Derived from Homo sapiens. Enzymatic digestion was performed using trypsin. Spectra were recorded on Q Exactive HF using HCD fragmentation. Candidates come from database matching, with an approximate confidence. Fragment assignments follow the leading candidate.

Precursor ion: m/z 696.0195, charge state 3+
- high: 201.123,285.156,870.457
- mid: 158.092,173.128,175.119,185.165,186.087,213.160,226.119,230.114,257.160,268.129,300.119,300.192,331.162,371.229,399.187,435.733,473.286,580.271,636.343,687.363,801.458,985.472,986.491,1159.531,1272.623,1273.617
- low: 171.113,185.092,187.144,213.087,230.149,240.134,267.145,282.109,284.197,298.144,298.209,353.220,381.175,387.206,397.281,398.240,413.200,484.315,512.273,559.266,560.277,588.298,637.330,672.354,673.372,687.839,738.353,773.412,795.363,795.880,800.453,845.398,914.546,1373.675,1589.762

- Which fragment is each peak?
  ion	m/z
y1 +R	175.119
y4 +NLA	473.286
y5 +Y	636.343
y6 +H	773.412
y6^2	387.206
y7 +P	870.457
y7^2	435.733
y8 +D	985.472
y9 +C(+71.04)	1159.531
y9^2	580.271
y10 +I	1272.623
y11 +T	1373.675
y13 +DT	1589.762
y13^2	795.363
y17^2	986.491
b2 +NA	186.087
b3 +V	285.156
b4 +I	398.240
b3-18	267.145
b3-17	268.129
a2	158.092
a3	257.160
int AV	171.113
int DP-28	185.092
int VI-28	185.165
int DP	213.087
int VI	213.160
int AVI	284.197
y10 isotope	1273.617

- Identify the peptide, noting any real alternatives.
  - NAVIVDTTIC(+71.04)DPHYNLAR [probable, 90%]

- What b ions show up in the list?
  b2, b3 and b4.

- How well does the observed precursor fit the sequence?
  The calculated m/z comes out at 696.0177, for an error of +2.6 ppm.